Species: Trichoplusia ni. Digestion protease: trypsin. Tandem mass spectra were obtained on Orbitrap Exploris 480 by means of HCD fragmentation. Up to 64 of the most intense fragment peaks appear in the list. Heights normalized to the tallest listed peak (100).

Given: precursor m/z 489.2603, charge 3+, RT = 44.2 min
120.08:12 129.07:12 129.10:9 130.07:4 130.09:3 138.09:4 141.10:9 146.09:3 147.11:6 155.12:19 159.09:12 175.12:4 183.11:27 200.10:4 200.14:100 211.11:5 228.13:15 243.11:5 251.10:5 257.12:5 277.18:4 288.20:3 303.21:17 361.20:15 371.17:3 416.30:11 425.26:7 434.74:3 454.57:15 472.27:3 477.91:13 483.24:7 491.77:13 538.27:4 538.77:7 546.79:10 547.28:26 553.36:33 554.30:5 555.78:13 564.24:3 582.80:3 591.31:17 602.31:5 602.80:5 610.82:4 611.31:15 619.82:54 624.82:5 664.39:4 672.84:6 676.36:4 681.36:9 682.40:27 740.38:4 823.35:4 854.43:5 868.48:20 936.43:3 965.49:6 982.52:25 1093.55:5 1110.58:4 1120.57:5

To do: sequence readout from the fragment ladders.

In neutral form, the 3+ precursor at m/z 489.2603 has a mass of 1464.759 Da.

y series from the C-terminal end, starting value H2O + H+ (19.018):
y1 147.11: +128.09 = K
y2 303.21: +156.10 = R
y3 416.30: +113.09 = L/I
y4 553.36: +137.06 = H
y5 682.40: +129.04 = E
y6 868.48: +186.08 = W
y7 982.52: +114.04 = N
y8 1110.58: +128.06 = Q
Remainder from the last y ion to MH+: 355.19 = residues left unassigned

Sequence with mass gaps: <355.19>QNWEHLRK. I and L are not distinguished.

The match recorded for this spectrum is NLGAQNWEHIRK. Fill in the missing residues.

355.19 = NLGA (calculated 355.186)
Total: 1464.759 Da calculated, 1464.759 Da from the precursor.

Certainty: confident, 99%
Matched peaks:
- int. GA, 129.07
- y1-H2O, 129.10
- y1-NH3, 130.09
- y1, 147.11
- imm(W), 159.09
- int. AQ, 200.10
- a2, 200.14
- b2-NH3, 211.11
- b2, 228.13
- int. QN, 243.11
- int. GAQ, 257.12
- y4^2, 277.18
- y2, 303.21
- int. GAQN, 371.17
- y3, 416.30
- y6^2, 434.74
- y7^2, 491.77
- y8-H2O^2, 546.79
- y8-NH3^2, 547.28
- y4, 553.36
- y9-NH3^2, 582.80
- y9^2, 591.31
- y10-H2O^2, 610.82
- y10-NH3^2, 611.31
- y10^2, 619.82
- y5-H2O, 664.39
- y11^2, 676.36
- y5, 682.40
- y6, 868.48
- y7-NH3, 965.49
- y7, 982.52
- y8-NH3, 1093.55
- y8, 1110.58